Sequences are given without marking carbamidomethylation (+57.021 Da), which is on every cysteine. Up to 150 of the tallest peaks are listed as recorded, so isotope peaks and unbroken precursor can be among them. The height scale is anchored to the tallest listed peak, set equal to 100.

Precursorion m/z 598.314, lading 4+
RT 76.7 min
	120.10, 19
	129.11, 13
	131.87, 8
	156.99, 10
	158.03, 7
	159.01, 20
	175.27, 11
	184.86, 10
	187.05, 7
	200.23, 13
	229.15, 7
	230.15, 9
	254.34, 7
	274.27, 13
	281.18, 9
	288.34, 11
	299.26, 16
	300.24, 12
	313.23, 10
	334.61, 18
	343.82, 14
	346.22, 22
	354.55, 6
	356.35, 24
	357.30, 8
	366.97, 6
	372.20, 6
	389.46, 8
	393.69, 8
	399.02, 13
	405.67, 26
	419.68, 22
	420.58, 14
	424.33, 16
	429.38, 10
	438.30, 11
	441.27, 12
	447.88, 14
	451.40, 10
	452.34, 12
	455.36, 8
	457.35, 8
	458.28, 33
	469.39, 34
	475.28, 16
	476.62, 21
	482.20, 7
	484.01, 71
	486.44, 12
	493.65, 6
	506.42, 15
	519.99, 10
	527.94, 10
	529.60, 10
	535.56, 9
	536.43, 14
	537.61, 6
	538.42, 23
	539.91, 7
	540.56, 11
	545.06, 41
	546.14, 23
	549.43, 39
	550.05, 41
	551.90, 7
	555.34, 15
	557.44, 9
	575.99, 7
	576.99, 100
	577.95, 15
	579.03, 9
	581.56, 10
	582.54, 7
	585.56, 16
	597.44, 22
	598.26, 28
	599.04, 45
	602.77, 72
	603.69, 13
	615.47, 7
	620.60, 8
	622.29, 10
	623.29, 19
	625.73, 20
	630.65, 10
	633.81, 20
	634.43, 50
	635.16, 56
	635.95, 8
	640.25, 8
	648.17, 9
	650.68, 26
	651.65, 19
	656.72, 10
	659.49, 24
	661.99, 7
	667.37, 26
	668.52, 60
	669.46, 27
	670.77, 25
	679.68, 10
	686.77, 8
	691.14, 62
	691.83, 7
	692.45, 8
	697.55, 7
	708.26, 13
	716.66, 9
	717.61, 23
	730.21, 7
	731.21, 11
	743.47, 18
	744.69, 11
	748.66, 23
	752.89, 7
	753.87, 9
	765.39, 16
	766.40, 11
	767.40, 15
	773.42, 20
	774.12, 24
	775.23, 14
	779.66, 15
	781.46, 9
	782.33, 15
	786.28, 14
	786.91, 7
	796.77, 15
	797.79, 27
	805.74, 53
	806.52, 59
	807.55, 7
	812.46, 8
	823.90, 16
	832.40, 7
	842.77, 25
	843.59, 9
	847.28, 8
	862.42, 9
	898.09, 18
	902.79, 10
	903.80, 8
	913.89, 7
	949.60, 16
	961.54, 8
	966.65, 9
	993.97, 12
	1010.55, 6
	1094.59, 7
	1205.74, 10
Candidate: KNIIQALNDLDWGNKTM[Oxidation]MIR [0.65] or KNIIQALNDLDWGNKTMM[Oxidation]IR [0.30]
Same sequence; the site is what is uncertain.
From protein: CoA ester lyase (mclA, P71503)
Taxon: Methylorubrum extorquens
Labelled peaks for the leading candidate:
y9(2+): 576.99
y8(2+): 484.01
y11(2+): 691.14
b6: 668.52
y13(2+): 805.74
y10(2+): 634.43
b4: 469.39
b6 isotope: 669.46
y5: 667.37
b3: 356.35
y12(2+): 748.66
immonium W: 159.01
y2: 288.34
y1: 175.27
b4-H2O: 451.40
b7: 781.46
y8: 966.65
b3 isotope: 357.30
y16(2+): 961.54
b9: 1010.55

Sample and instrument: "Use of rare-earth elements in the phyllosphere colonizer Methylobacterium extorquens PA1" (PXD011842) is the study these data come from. The sample originates from Methylorubrum extorquens PA1. Cleavage enzyme: trypsin. Run on Orbitrap Fusion, fragmented with HCD. Fragment tolerance: 0.5 m/z.